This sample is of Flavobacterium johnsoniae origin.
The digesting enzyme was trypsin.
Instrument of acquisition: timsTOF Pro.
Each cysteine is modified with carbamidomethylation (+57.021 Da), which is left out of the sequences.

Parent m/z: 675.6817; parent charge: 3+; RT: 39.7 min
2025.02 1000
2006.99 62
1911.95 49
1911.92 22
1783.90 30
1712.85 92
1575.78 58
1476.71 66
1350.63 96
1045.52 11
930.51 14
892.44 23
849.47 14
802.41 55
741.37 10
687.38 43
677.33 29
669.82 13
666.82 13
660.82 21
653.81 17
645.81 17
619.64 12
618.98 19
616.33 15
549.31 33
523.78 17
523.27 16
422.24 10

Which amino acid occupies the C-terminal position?
R = arginine.

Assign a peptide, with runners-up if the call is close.
LGAAHVVNSMDKDAAEQIR
Match confidence: firm

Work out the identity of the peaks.
- y5, 616.33
- y6, 687.38
- y7, 802.41
- y8, 930.51
- y9, 1045.52
- y9²⁺, 523.27
- y13, 1476.71
- y14, 1575.78
- y15, 1712.85
- y16, 1783.90
- y16²⁺, 892.44
- y17³⁺, 618.98
- y18, 1911.92
- b6, 549.31
- b9, 849.47
- b13²⁺, 669.82
- b13-H2O²⁺, 660.82
- parent, 2025.02